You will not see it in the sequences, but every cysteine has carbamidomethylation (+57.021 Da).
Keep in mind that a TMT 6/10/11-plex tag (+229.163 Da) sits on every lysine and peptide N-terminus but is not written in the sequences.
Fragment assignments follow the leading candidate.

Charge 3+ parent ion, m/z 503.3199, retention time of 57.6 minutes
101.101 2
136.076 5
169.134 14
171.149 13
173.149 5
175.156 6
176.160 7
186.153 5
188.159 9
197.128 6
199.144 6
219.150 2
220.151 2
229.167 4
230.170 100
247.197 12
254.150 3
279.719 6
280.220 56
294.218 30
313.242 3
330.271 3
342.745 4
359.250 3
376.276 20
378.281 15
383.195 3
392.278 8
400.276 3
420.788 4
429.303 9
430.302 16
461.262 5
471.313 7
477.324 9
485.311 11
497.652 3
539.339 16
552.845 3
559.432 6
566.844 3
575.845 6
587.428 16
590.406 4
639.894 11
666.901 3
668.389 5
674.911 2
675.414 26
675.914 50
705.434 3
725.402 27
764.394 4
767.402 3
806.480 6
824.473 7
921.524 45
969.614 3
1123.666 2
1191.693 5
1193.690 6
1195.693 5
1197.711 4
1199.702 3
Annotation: y1 (376.276); y2 (539.339); y3 (668.389); y4 (725.402); y5 (824.473); y6 (921.524); y6++ (461.262); b1 (587.428); b1++ (294.218); b2++ (342.745); b3++ (392.278); b4++ (420.788); b5 (969.614); b5++ (485.311); b6++ (566.844); y1-NH3 (359.250); a1 (559.432); PVG internal (254.150); PVGE internal (383.195); Imm-Y (136.076); intact tag (230.170)
Proposed peptides:
1. KPVGEYK (0.99)
Mods: only the fixed ones; Monoisotopic mass: 1506.9378 Da; Explained intensity: 47%; Cleavages seen: 6 of 6; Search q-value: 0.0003; Measured neutral mass: 1506.938 Da

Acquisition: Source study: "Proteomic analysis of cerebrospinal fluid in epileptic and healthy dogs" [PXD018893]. Organism(s): Canis lupus familiaris. The sample: material: cerebrospinal fluid. Peptides were produced with trypsin as the protease. MS used: Q Exactive Plus.